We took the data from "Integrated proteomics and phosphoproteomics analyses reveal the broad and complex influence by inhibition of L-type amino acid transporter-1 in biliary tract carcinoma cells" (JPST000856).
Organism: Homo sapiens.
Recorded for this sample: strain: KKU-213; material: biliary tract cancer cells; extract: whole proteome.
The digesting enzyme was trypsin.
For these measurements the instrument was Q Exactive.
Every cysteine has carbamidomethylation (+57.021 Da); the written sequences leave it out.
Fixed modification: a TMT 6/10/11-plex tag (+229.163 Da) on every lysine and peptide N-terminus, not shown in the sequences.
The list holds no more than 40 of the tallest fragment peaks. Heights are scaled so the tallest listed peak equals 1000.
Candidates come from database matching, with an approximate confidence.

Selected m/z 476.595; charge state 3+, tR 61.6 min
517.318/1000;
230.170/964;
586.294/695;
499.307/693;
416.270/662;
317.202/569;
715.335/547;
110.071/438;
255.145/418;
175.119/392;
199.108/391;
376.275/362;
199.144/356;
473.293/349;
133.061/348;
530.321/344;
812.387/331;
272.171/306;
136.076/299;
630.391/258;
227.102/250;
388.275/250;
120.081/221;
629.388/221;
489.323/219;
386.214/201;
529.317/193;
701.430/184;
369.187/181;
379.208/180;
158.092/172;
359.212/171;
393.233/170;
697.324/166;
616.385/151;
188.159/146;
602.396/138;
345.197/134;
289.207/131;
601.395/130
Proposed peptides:
1. SVTVPEAENPR (almost certain, 99%)
Modified residues: only the fixed ones; Theoretical neutral mass: 1426.7619 Da; Cleavages seen: 9 of 10; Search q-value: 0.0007
Fragment assignments:
ion	m/z
y1-NH3	158.092
y1	175.119
internal-PE-CO	199.108
internal-PE	227.102
tag ion	230.170
y2-NH3	255.145
y2	272.171
a1	289.207
b1	317.202
y3-NH3	369.187
y3	386.214
a2	388.275
b2	416.270
a3	489.323
b3-H2O	499.307
b3	517.318
y5	586.294
b4	616.385
y6-H2O	697.324
y6	715.335
y7	812.387